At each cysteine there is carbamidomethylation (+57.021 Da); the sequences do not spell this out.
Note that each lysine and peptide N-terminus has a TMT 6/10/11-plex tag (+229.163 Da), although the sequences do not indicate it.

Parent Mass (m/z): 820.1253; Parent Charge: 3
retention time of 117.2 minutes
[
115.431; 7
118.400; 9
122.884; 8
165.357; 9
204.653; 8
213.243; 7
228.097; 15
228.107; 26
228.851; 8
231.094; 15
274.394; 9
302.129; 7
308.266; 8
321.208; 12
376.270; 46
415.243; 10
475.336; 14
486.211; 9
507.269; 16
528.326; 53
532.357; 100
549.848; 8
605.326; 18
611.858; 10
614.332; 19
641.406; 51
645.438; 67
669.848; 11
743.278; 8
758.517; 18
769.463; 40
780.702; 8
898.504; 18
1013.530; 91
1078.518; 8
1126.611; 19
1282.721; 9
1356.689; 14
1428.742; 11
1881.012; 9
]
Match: AGGILQEDITEACLILGVK
How sure: very strong
PTMs: only the fixed ones | Intensity explained: 69% | Backbone bonds with an ion: 13 of 18 | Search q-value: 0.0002 | Protein: Alpha-aminoadipic semialdehyde synthase, mitochondrial (Aass, Q99K67) | Protein positions: 75-93 | Taxon: Mus musculus | Observed mass: 2457.354 Da | Order not shown by the fragments: A1-G3, T10-E11, A12-L14
Peak labels: 376.270 y1 +K, 475.336 y2 +V, 532.357 y3 +G, 645.438 y4 +L, 758.517 y5 +I, 415.243 b3 +AGG, 528.326 b4 +I, 641.406 b5 +L, 769.463 b6 +Q, 898.504 b7 +E, 1013.530 b8 +D, 1126.611 b9 +I, 1356.689 b11 +TE, 231.094 internal TE, 302.129 internal TEA, 486.211 internal LQED

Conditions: Source species: Mus musculus. Experimental condition: run type: fraction series; material: striatum; mixed conditions: vehicle + L-dopa and sitagliptin + L-dopa; fraction: fraction 05. Digest: trypsin. Instrument used: Orbitrap Exploris 240. Fragmentation used: HCD.